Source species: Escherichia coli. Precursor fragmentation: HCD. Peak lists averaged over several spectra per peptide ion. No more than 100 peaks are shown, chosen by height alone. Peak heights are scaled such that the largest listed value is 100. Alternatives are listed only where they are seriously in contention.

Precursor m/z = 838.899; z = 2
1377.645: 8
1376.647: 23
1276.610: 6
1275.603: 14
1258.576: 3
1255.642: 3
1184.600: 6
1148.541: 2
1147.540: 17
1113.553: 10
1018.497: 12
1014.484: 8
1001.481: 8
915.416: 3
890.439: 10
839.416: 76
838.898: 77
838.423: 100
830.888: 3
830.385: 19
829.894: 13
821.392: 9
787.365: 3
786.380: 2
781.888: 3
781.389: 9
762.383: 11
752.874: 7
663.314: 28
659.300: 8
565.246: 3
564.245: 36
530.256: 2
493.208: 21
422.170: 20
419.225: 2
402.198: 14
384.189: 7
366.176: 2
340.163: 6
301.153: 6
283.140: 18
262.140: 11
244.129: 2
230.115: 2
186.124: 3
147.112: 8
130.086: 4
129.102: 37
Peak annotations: 129.102 y1-H2O, 130.086 y1-NH3, 147.112 y1, 186.124 GK internal, 230.115 TQ internal, 244.129 y2-H2O, 262.140 y2, 283.140 b3-H2O, 301.153 b3, 384.189 b4-H2O, 402.198 b4, 422.170 y3, 493.208 y4, 530.256 b5, 564.245 y5, 565.246 y5 isotope, 659.300 b6, 663.314 y6, 752.874 y13++, 762.383 y7, 781.389 y14++, 781.888 y14++ isotope, 787.365 b7, 829.894 prec-H2O++, 830.385 prec-NH3++, 830.888 prec-NH3++ isotope, 838.898 prec++, 890.439 y8, 915.416 b8, 1001.481 y9-NH3, 1014.484 b9, 1018.497 y9, 1113.553 b10, 1147.540 y10, 1148.541 y10 isotope, 1184.600 b11, 1258.576 y11-NH3, 1275.603 y11, 1276.610 y11 isotope, 1376.647 y12, 1377.645 y12 isotope
Candidates:
- N[Deamidated]GKTQEQQVVAAC[Carbamidomethyl]DK (prob. 99%)
Monoisotopic mass: 1675.7835 Da
Explained intensity: 72%
Bond coverage: 14 of 14
Protein: Transaldolase A (talA, P0A867)
Residues whose order the peaks leave open: none